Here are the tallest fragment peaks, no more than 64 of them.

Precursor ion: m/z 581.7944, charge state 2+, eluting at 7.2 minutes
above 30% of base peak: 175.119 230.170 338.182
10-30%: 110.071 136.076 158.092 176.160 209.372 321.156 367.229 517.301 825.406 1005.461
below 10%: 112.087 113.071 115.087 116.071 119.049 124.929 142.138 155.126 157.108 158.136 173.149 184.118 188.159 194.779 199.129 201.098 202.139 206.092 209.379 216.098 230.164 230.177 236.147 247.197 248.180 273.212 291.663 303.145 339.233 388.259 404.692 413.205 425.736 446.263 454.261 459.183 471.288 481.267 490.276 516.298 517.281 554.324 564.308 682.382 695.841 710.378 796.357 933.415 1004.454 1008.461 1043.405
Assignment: (+229.16)-HSQQDYR
Estimated probability: 95%
Theoretical neutral mass: 1161.5730 Da
Precursor mass error: +1.1 ppm
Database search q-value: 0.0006
Measured neutral mass: 1161.574 Da
Stretches of unproven order: none
Peak labels:
y1: 175.119
y2: 338.182
y6: 796.357
b1: 367.229
b2: 454.261
b4: 710.378
b5: 825.406
b5 2+: 413.205
y1-H2O: 157.108
y1-NH3: 158.092
y2-NH3: 321.156
b3-H2O: 564.308
b5-NH3 2+: 404.692
a1: 339.233
a3: 554.324
a4: 682.382
int SQ: 216.098
int SQQD: 459.183
H immonium: 110.071
R-NH3 immonium: 112.087
Y immonium: 136.076
whole tag: 230.170

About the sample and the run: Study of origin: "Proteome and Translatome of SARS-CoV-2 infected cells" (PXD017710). The sample was obtained from Homo sapiens. Sample details: run type: fraction series; material: cells; fraction: 1. The proteins underwent trypsin digestion. Instrument: Q Exactive HF (fragmentation by HCD).